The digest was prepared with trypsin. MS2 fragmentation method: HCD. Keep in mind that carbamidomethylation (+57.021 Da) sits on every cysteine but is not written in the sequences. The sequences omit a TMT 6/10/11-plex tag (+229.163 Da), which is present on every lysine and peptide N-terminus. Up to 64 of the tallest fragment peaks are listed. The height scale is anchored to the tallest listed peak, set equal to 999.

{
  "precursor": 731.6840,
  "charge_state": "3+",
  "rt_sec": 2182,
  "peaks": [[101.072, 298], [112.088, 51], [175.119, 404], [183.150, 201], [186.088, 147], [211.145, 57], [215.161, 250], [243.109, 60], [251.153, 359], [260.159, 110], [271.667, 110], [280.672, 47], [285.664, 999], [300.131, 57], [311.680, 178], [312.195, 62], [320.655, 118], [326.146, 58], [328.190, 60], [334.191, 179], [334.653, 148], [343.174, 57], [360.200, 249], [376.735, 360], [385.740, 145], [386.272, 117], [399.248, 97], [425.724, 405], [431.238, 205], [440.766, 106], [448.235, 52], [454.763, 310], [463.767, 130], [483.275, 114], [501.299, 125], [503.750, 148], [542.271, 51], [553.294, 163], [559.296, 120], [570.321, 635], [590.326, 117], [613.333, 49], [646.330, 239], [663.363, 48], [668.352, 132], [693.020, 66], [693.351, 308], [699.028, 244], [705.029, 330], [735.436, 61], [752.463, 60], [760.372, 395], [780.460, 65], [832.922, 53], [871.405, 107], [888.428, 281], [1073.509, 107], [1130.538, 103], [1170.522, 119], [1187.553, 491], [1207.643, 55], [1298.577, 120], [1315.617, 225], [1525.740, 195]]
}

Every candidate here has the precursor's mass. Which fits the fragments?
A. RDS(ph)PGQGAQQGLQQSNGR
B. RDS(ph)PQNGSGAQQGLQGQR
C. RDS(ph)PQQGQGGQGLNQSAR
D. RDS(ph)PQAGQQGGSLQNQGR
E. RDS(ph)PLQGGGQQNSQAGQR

Chosen: E (RDS(ph)PLQGGGQQNSQAGQR).

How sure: confident
Identified fragments:
* 175.119 = y1
* 360.200 = y3
* 431.238 = y4
* 559.296 = y5
* 646.330 = y6
* 760.372 = y7
* 888.428 = y8
* 1073.509 = y10
* 1130.538 = y11
* 1187.553 = y12
* 1315.617 = y13
* 1525.740 = y15
* 386.272 = b1
* 501.299 = b2
* 251.153 = b2²⁺
* 334.653 = b3²⁺
* 503.750 = b6²⁺
* 343.174 = y3-NH3
* 542.271 = y5-NH3
* 871.405 = y8-NH3
* 1170.522 = y12-NH3
* 1298.577 = y13-NH3
* 570.321 = b3-H3PO4
* 285.664 = b3-H3PO4²⁺
* 334.191 = b4-H3PO4²⁺
* 780.460 = b5-H3PO4
* 454.763 = b6-H3PO4²⁺
* 483.275 = b7-H3PO4²⁺
* 1207.643 = b10-H3PO4
* 668.352 = b11-H3PO4²⁺
* 832.922 = b14-H3PO4²⁺
* 699.028 = p-H3PO4³⁺
* 183.150 = internal PL-CO
* 186.088 = internal QG
* 211.145 = internal PL
* 243.109 = internal QN
* 300.131 = internal QGGG
* 101.072 = immonium Q
* 112.088 = immonium R-NH3